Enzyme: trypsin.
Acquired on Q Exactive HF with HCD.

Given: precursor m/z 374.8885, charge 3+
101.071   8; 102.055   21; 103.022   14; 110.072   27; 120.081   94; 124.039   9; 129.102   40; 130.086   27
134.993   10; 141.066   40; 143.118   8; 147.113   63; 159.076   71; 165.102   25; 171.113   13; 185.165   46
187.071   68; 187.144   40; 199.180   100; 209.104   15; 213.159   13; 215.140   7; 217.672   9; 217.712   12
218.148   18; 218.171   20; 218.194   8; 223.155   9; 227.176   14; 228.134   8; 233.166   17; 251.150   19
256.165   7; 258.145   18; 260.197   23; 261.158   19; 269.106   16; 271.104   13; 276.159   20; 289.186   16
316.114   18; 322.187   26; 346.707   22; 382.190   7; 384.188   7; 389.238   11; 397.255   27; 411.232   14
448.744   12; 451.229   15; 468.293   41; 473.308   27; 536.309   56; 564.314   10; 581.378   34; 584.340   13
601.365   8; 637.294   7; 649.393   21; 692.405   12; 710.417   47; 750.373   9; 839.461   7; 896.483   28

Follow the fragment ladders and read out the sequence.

In neutral form, the 3+ precursor at m/z 374.8885 has a mass of 1121.644 Da.

From the C-terminus, the y series, with water plus one proton (19.018) as its origin:
y1 147.113: +128.095 = K
y2 260.197: +113.084 = L/I
y3 397.255: +137.058 = H
y4 468.293: +71.038 = A
y5 581.378: +113.085 = L/I
y6 710.417: +129.039 = E
y7 839.461: +129.044 = E
y8 896.483: +57.022 = G
Difference between MH+ and the last y ion: 226.17 = a gap consistent with L/I + L/I

Combined: {226.17}GEELAHLK. These steps give only the mass of each gap. L = Leu or Ile.

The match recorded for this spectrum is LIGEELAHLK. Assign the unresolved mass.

LI weighs 226.168, for the gap of 226.17.
Total: 1121.644 Da calculated, 1121.644 Da from the precursor.

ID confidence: 0.99
Peak annotations: 102.055 E immonium, 110.072 H immonium, 129.102 y1-H2O+, 130.086 y1-NH3+, 147.113 y1+, 199.180 a2+, 227.176 b2+, 260.197 y2+, 316.114 int. GEE, 322.187 int. LAH, 346.707 y6-H2O++, 397.255 y3+, 411.232 y7-H2O++, 448.744 y8++, 451.229 int. ELAH, 468.293 y4+, 581.378 y5+, 692.405 y6-H2O+, 710.417 y6+, 839.461 y7+, 896.483 y8+